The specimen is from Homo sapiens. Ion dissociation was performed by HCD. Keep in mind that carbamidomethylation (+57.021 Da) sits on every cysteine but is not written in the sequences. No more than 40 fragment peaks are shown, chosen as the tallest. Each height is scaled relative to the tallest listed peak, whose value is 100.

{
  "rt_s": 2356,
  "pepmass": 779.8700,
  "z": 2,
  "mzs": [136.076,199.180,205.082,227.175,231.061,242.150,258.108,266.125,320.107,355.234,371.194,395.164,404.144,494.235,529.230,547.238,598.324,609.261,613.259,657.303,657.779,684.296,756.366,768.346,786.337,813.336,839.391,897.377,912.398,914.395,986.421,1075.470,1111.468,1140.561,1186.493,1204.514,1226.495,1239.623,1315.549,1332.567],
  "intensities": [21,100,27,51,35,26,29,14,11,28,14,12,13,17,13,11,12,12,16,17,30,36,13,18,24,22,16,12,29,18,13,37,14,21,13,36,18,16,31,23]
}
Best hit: ILQEYVEHQVDDA
Confidence in the match: confident
Elemental formula: C68H103N17O25
Precursor error: -3.6 ppm
Protein: Asparagine synthetase [glutamine-hydrolyzing] (ASNS, P08243)
Location: 484-496
Taxon: Homo sapiens
Precursor neutral mass: 1557.725 Da
Annotated peaks: 205.082 (y2); 320.107 (y3); 547.238 (y5); 684.296 (y6); 813.336 (y7); 912.398 (y8); 1075.470 (y9); 1204.514 (y10); 1332.567 (y11); 227.175 (b2); 355.234 (b3); 1140.561 (b9); 1239.623 (b10); 529.230 (y5-H2O); 1186.493 (y10-H2O); 1315.549 (y11-NH3); 657.779 (y11-H2O++); 199.180 (a2); 231.061 (internal DD); 242.150 (internal LQ); 258.108 (internal QE); 266.125 (internal HQ); 371.194 (internal LQE); 395.164 (internal EHQ); 494.235 (internal VEHQ); 136.076 (immonium Y)